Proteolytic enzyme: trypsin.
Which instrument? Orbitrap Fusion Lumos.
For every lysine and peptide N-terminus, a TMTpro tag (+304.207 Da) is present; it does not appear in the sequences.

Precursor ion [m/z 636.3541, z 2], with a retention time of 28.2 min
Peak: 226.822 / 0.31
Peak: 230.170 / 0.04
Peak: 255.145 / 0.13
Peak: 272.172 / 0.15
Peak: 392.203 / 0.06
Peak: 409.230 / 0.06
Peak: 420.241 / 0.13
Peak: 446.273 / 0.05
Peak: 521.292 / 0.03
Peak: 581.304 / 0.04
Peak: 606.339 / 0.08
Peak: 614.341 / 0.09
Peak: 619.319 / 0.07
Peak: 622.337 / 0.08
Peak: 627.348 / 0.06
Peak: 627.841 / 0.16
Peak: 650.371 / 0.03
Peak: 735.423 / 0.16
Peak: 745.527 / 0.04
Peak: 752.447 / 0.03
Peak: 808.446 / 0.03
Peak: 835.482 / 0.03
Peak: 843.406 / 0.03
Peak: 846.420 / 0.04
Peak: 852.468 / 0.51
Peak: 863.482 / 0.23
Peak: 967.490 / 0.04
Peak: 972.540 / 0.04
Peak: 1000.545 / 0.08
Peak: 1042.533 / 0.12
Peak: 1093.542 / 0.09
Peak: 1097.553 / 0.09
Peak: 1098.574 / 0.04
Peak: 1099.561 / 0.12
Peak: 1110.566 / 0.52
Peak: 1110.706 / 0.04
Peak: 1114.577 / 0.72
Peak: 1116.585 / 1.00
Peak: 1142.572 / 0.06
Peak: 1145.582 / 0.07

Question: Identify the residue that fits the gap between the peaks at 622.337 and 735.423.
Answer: The residue matching the gap of 113.086 is leucine or isoleucine (L/I), residue mass 113.084.

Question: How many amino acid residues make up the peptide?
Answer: A total of 8 residues.

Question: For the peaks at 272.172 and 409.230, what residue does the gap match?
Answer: The two peaks differ by 137.058; this matches histidine (H), residue mass 137.059.

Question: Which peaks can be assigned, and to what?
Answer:
272.172	y2
409.230	y3
650.371	y5
852.468	y7
420.241	b1
521.292	b2
622.337	b3
735.423	b4
863.482	b5
1000.545	b6
255.145	y2-NH3
392.203	y3-NH3
835.482	a5
972.540	a6
627.348	precursor-H2O(2+)
627.841	precursor-NH3(2+)

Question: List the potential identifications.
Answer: DTTLQHPR 99%

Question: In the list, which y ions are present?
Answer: y2, y3, y5 and y7.

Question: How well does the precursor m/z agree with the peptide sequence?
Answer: Calculated m/z: 636.3550; error: -1.4 ppm.

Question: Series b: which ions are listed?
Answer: b1, b2, b3, b4, b5 and b6.

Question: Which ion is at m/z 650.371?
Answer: The annotation at m/z 650.371 is y5, which stands for the last 5 residues (LQHPR), charge 1+.